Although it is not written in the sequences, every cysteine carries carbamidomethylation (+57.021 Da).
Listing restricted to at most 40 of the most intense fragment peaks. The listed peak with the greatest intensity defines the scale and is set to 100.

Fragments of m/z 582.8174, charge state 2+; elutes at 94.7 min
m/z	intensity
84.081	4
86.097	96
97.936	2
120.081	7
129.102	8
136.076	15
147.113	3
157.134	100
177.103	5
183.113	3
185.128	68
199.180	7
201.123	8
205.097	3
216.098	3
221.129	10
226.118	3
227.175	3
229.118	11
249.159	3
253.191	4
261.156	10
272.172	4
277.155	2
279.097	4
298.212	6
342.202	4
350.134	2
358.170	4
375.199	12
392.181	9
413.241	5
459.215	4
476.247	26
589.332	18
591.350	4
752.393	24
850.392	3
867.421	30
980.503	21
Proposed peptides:
  ALLDYLTNNK, 99%
Modified residues: none | Formula: C52H85N13O17 | Bonds covered: 8 of 9 | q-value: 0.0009 | Organism: Nematostella vectensis | Termini: one end was not made by the enzyme | Residues whose order the peaks leave open: A1-L2
Ion assignments: y1 at 147.113 | y2 at 261.156 | y3 at 375.199 | y4 at 476.247 | y5 at 589.332 | y6 at 752.393 | y7 at 867.421 | y8 at 980.503 | b2 at 185.128 | b3 at 298.212 | b4 at 413.241 | y1-H2O at 129.102 | y3-NH3 at 358.170 | y4-NH3 at 459.215 | y7-NH3 at 850.392 | a2 at 157.134 | internal-LL-CO at 199.180 | internal-LD-CO at 201.123 | internal-TN at 216.098 | internal-LL at 227.175 | internal-LD at 229.118 | internal-YL-CO at 249.159 | internal-YL at 277.155 | internal-DY at 279.097 | internal-LLD at 342.202 | internal-LDY at 392.181 | imm. K-NH3 at 84.081 | imm. L/I at 86.097 | imm. Y at 136.076

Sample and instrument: organism=Nematostella vectensis. Peptides were produced with trypsin as the protease. Spectra were recorded on Q Exactive using HCD fragmentation.